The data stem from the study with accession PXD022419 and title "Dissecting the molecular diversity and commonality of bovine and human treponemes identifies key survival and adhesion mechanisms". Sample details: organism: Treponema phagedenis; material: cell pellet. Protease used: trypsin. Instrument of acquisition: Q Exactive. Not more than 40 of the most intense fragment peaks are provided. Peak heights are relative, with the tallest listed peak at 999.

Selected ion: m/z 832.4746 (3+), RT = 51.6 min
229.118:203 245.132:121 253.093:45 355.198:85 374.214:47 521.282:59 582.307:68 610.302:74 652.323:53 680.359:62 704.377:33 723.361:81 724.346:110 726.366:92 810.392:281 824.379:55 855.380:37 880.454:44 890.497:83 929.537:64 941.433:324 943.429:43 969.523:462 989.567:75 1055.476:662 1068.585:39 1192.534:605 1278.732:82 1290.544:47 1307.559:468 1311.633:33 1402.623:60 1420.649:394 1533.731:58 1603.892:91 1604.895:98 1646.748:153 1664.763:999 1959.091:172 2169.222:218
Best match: VEVPLPEKPVEPIVPEIKEEPK, 0.90
PTMs: none
Matched intensity: 17%
Cleavages seen: 6 of 21
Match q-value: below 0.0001
Observed mass: 2494.402 Da
Stretches of unproven order: V1-E2, V3-K8, V10-E11, P12-I13, P15-K22
Interpreted peaks: 969.523 = y8; 1068.585 = y9; 1278.732 = y11; 1603.892 = y14; 229.118 = b2; 989.567 = b9; 355.198 = y3-H2O; 1604.895 = y14 isotope
Probable second peptide in the scan: M[Oxidation]VINHNMSAMFAQR, 2+, precursor 833.39. Ions: 374.214 = y3; 521.282 = y4; 652.323 = y5; 723.361 = y6; 810.392 = y7; 941.433 = y8; 1055.476 = y9; 1192.534 = y10